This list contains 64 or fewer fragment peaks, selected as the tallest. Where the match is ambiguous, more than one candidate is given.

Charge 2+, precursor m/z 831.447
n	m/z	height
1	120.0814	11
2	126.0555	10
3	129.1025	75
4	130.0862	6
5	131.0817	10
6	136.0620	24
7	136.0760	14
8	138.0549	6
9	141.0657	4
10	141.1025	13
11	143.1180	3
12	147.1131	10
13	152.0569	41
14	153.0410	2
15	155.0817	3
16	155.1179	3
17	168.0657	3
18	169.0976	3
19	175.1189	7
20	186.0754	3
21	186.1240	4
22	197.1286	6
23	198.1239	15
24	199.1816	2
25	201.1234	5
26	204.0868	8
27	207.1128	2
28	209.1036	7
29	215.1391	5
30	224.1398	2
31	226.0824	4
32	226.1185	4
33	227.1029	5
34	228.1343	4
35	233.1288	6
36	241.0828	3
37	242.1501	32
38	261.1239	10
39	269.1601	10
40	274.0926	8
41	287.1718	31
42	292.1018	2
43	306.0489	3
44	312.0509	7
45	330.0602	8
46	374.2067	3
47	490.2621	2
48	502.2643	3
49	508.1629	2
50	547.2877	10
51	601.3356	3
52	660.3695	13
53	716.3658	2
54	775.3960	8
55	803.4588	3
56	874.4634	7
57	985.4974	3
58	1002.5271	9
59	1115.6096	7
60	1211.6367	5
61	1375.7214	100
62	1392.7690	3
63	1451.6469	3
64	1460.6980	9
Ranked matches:
#1 [Carbamidomethyl]-TKPYIQVDIGGGQTK	0.70
Assignments: 129.10 (y1-H2O), 130.09 (y1-NH3), 131.08 (a1), 136.08 (imm(Y)), 147.11 (y1), 228.13 (int. IGG), 269.16 (b2-H2O), 287.17 (b2), 374.21 (int. PYI), 490.26 (y5), 502.26 (int. PYIQ), 547.29 (b4), 601.34 (int. PYIQV), 660.37 (b5), 716.37 (int. PYIQVD), 775.40 (y8), 874.46 (y9), 985.50 (b8-NH3), 1002.53 (b8), 1115.61 (b9), 1211.64 (b11-H2O), 1375.72 (y13)

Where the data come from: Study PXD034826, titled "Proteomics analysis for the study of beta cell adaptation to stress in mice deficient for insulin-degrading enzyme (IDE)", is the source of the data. The sample comes from Mus musculus. The study asks how deficiency of insulin-degrading enzyme (IDE) affects protein homeostasis and the unfolded protein response in pancreatic beta cells. Islets from three IDE knockout and three wild-type non-obese diabetic (NOD) mice were compared by label-free proteomics, each sample injected three times. Sample details: strain: NOD; material: pancreatic islets. Enzyme: trypsin. The instrument in this experiment was timsTOF. Fragment m/z values are singly charged equivalents where a charge could be assigned, and as recorded otherwise.